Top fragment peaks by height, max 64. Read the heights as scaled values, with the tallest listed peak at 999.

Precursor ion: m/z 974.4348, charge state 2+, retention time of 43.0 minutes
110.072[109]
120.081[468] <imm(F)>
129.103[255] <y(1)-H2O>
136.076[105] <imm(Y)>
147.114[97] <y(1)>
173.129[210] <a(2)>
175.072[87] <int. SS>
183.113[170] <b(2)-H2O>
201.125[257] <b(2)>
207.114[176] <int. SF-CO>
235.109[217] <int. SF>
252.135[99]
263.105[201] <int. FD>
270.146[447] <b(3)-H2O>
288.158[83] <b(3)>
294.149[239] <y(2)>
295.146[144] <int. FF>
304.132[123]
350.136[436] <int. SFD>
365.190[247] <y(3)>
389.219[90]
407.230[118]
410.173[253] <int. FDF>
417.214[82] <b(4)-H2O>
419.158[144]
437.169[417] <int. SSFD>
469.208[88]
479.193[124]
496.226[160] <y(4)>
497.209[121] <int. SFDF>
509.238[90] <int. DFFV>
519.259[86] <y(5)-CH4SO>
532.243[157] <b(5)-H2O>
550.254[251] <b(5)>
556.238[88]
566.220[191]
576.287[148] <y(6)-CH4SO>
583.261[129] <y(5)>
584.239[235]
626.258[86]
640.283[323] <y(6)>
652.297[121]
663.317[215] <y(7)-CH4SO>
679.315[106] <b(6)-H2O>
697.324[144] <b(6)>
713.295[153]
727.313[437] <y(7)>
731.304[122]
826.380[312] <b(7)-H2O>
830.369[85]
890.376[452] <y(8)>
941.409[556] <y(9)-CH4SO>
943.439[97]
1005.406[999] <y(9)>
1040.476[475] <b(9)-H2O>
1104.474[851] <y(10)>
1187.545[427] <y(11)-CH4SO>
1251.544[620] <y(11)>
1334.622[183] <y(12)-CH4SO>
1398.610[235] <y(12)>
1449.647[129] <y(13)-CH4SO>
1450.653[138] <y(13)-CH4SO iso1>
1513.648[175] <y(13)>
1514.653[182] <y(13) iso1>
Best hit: ISSFDFFVDYSGSMAM(+15.99)K [0.99]
Calculated monoisotopic mass: 1946.8430 Da; Precursor error: +6.2 ppm; Explained intensity: 86%; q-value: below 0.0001; Protein's organism: Nitratidesulfovibrio vulgaris; Measured neutral mass: 1946.855 Da; Residues whose order the peaks leave open: I1-S2

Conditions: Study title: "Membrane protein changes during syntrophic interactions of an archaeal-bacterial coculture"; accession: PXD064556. Organisms in this study: Nitratidesulfovibrio vulgaris str. Hildenborough and Methanococcus maripaludis S2. The sample: material: whole cells; medium: CCMA medium, anaerobic, 37 °C; time: stationary phase. Protease for the digest: trypsin. Instrument: Orbitrap Exploris 480 (fragmentation by HCD).